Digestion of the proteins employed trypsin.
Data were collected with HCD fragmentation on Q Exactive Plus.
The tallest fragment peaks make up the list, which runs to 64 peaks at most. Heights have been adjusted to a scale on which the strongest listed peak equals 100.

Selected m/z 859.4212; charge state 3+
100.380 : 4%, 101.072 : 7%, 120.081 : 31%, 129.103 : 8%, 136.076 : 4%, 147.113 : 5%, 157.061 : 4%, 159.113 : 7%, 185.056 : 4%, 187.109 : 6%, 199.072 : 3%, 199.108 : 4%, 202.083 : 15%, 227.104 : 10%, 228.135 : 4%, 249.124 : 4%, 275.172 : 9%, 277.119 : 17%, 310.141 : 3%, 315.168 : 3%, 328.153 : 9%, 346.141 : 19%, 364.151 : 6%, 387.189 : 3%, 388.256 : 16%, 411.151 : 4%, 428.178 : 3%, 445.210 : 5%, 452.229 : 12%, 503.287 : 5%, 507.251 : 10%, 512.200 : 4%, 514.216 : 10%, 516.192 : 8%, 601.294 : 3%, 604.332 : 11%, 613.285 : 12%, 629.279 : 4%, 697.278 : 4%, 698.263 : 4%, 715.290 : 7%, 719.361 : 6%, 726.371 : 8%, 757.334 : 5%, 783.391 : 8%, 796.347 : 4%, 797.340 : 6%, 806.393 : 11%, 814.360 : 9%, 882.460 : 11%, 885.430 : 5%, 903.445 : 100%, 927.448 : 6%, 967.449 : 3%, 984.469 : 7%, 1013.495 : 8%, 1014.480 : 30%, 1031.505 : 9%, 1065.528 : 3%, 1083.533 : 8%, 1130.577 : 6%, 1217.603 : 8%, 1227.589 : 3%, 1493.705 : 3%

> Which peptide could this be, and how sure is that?
SNPETGEVIGVFESVQPSDTDLGAK (prob. 0.99)

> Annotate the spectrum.
903.445 → y9
120.081 → imm F
1014.480 → y10-NH3
346.141 → FES-H2O internal
277.119 → FE internal
388.256 → y4
202.083 → b2
613.285 → PETGEV internal
452.229 → y9++
604.332 → y6
806.393 → y8
514.216 → PETGE internal
227.104 → PE internal
507.251 → y10-H2O++
1031.505 → y10
814.360 → b8
275.172 → y3
328.153 → PET internal
129.103 → y1-H2O
1013.495 → y10-H2O
516.192 → PSDTD internal
1217.603 → y12
1083.533 → b11
984.469 → b10
101.072 → imm Q
715.290 → b7
159.113 → SV-CO internal
187.109 → SV internal
364.151 → FES internal
1130.577 → y11
719.361 → y7
797.340 → b8-NH3
927.448 → b9
503.287 → y5
885.430 → y9-H2O
147.113 → y1
228.135 → VQ internal
249.124 → FE-CO internal
411.151 → b4-NH3
796.347 → b8-H2O
185.056 → b2-NH3
629.279 → PSDTDL internal
199.108 → PE-CO internal
512.200 → b5-NH3
698.263 → b7-NH3
697.278 → b7-H2O
315.168 → SVQ internal
428.178 → b4
310.141 → PET-H2O internal
387.189 → TGEV internal
1493.705 → y14
1065.528 → b11-H2O
967.449 → b10-NH3

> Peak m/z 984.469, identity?
It is b10 at m/z 984.469: the first 10 residues (SNPETGEVIG), charge 1+.